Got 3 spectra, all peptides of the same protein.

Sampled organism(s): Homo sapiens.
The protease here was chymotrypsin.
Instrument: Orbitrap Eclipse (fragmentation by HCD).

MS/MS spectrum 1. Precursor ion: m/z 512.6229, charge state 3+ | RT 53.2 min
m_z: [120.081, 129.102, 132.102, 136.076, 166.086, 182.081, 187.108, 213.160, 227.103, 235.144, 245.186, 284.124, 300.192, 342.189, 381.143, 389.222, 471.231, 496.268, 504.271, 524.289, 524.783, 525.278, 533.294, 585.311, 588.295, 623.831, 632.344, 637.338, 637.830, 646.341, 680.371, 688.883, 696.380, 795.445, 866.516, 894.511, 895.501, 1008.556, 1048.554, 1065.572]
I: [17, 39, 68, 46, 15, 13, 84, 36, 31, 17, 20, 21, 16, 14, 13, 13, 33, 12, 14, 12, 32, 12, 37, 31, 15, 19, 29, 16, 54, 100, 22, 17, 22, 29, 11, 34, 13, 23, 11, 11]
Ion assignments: 132.102 is y1 +L, 245.186 is y2 +I, 342.189 is b3 +NAR, 471.231 is b4 +E, 696.380 is b6 +PK, 795.445 is b7 +V, 894.511 is b8 +V, 1008.556 is b9 +N, 1065.572 is b10 +G, 533.294 is b10 2+, 646.341 is b12 2+ +PE, 389.222 is b7-H2O 2+, 496.268 is b9-NH3 2+, 1048.554 is b10-NH3, 524.289 is b10-H2O 2+, 524.783 is b10-NH3 2+, 637.338 is b12-H2O 2+, 637.830 is b12-NH3 2+, 866.516 is a8, 227.103 is internal-EP, 284.124 is internal-GPE
Possible identities:
- NAREPKVVNGPEIL (99%)

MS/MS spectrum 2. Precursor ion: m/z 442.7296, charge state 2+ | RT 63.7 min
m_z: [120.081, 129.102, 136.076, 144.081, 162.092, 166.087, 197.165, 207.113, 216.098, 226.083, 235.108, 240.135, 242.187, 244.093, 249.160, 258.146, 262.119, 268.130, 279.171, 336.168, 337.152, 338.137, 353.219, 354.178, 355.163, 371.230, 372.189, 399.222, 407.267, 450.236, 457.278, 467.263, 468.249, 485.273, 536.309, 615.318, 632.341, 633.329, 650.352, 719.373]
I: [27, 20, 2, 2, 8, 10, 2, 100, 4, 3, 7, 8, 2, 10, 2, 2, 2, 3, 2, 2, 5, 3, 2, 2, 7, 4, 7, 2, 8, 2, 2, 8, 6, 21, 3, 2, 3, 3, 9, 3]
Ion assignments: 166.087 is y1 +F, 279.171 is y2 +L, 407.267 is y3 +K, 536.309 is y4 +E, 650.352 is y5 +N, 235.108 is b2 +SF, 719.373 is b6, 632.341 is y5-H2O, 633.329 is y5-NH3, 207.113 is a2, 216.098 is internal-NE-CO, 226.083 is internal-NE-H2O, 240.135 is internal-EK-H2O, 242.187 is internal-KL, 244.093 is internal-NE, 258.146 is internal-EK, 262.119 is internal-FN, 353.219 is internal-EKL-H2O, 354.178 is internal-NEK-H2O, 371.230 is internal-EKL, 372.189 is internal-NEK, 485.273 is internal-NEKL, 120.081 is immonium F
Possible identities:
- SFNEKLF (95%)

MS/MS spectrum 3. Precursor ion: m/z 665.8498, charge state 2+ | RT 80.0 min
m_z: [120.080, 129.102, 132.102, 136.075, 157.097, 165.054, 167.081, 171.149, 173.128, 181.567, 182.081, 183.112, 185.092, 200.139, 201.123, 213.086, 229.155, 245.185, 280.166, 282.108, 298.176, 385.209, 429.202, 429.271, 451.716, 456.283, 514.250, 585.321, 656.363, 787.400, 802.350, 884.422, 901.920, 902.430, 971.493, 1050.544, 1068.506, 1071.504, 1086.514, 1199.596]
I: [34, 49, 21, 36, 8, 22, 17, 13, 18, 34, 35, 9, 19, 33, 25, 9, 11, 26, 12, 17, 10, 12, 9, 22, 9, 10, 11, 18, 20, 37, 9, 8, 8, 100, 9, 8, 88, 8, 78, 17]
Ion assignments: 132.102 is y1 +L, 245.185 is y2 +I, 429.271 is y4 +PS, 456.283 is b4, 585.321 is b5 +E, 656.363 is b6 +A, 787.400 is b7 +M, 902.430 is b8 +D, 451.716 is b8 2+, 1086.514 is b10 +PS, 1199.596 is b11 +I, 884.422 is b8-H2O, 1068.506 is b10-H2O, 157.097 is internal-PS-CO, 167.081 is internal-PS-H2O, 173.128 is internal-SI-CO, 183.112 is internal-SI-H2O, 185.092 is internal-PS, 201.123 is internal-SI, 213.086 is internal-DP, 280.166 is internal-PSI-H2O, 298.176 is internal-PSI
Possible identities:
- VKDIEAMDPSIL (99%)

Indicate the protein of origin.
Vesicle-fusing ATPase (NSF, P46459).

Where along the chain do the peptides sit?
SFNEKLF (139-145), VKDIEAMDPSIL (149-160), NAREPKVVNGPEIL (278-291).

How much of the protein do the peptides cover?
4% of the sequence (33 out of 744 residues).